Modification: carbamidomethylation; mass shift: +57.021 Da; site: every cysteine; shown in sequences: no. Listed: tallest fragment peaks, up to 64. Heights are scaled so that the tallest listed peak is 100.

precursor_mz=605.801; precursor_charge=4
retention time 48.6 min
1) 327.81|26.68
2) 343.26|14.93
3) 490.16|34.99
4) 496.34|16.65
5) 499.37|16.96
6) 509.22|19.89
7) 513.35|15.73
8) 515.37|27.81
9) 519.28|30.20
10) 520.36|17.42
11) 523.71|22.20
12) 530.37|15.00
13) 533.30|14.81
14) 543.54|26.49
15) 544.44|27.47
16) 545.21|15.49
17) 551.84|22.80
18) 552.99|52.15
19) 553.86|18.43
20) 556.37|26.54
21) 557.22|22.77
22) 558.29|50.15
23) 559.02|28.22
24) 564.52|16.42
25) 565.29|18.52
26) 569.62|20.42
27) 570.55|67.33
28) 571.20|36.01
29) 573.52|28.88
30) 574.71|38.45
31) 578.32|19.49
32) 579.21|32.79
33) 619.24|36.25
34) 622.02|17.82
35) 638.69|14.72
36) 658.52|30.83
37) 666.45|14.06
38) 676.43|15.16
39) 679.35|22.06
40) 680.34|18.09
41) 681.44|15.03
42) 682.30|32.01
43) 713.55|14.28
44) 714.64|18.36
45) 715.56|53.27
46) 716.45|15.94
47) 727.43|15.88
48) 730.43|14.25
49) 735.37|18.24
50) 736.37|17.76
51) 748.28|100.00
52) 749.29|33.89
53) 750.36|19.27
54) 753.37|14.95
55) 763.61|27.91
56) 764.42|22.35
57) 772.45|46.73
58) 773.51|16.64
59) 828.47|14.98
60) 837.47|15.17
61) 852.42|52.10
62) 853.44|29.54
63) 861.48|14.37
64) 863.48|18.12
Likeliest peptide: ADR[+10.0083]ETVAVK[+8.0142]PTENNEEEFTSK[+8.0142]
Probability: 0.99
Mods: a heavy SILAC label on R3, a heavy SILAC label on K9 and a heavy SILAC label on K21
Cleavages seen: 11 of 20
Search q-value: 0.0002
Taxon: Homo sapiens
Fragment matches: 748.28: y6, 715.56: b13²⁺, 852.42: b8, 558.29: b15³⁺, 772.45: b14²⁺, 619.24: y5, 490.16: y4, 749.29: y6+i, 682.30: b6, 658.52: b12²⁺, 853.44: b8+i, 543.54: b10²⁺, 753.37: b7, 343.26: y3

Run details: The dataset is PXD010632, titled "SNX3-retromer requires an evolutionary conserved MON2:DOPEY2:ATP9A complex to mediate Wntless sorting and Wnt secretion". Sample: Homo sapiens. Experimental condition: strain: RPE-1; material: cell lysate; extract: GFP nanotrap immunoprecipitation; silac channels: GFP (light), GFP-SNX3 (medium), GFP-SNX12 (heavy). Protease for the digest: trypsin. Setup: LTQ Orbitrap Velos, CID. MS2 resolution: low (0.5 m/z tolerance).